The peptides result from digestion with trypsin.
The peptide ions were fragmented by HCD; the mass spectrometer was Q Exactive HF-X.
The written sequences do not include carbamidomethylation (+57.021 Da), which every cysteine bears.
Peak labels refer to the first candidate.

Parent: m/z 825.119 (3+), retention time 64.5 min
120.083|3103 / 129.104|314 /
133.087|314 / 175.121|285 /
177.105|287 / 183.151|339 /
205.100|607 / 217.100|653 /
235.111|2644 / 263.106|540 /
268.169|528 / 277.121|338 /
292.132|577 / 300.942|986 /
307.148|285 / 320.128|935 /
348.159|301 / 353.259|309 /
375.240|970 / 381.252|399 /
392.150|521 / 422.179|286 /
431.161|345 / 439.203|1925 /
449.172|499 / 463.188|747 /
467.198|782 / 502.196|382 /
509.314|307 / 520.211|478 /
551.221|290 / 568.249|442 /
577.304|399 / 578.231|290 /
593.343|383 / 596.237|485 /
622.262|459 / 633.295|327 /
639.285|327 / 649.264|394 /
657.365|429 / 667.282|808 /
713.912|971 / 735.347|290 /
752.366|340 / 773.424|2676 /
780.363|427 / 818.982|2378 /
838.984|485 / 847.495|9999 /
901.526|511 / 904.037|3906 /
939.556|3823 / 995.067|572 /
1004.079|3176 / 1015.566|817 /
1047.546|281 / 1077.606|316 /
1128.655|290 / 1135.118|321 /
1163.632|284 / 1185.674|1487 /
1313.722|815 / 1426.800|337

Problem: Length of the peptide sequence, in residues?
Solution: Number of residues: 23.

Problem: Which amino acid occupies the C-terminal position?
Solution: It is arginine (R).

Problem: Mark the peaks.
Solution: y1 +R 175.121; y3 +LS 375.240; y5 +SD 577.304; y7 +PV 773.424; y8 +K 901.526; y9 +N 1015.566; y10 +L 1128.655; y11 +G 1185.674; y11++ 593.343; y12 +Q 1313.722; y12++ 657.365; y13++ +L 713.912; y15++ +PI 818.982; y16++ +G 847.495; y17++ +I 904.037; y18++ +A 939.556; y19++ +E 1004.079; y20++ +F 1077.606; y21++ +N[+0.9840] 1135.118; y22++ +G 1163.632; b2 +FG 205.100; b3 +N[+0.9840] 320.128; b4 +F 467.198; b5 +E 596.237; b6 +A 667.282; b7 +I 780.363; y16-NH3++ 838.984; y19-H2O++ 995.067; b5-H2O 578.231; b6-H2O 649.264; a2 177.105; a3 292.132; a4 439.203; a5 568.249; a6 639.285; a7 752.366; int N[+0.9840]F-CO 235.111; int N[+0.9840]F 263.106; int IGP 268.169; int FE 277.121; int FEA 348.159; int IGPI 381.252; int N[+0.9840]FE 392.150; int GN[+0.9840]FE 449.172; int N[+0.9840]FEA 463.188; int PILQG 509.314; F immonium 120.083

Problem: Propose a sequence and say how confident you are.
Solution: FGN[+0.9840]FEAIGPILQGLNKPVSDLSR
Confidence: near certain, 99%
Lower-ranked matches: none in contention

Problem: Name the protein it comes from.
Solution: Phosphate acetyltransferase (pta, A0A2R8A322, Carnobacterium divergens), residues 283 to 305; the same sequence is also encoded elsewhere (other genes: 1).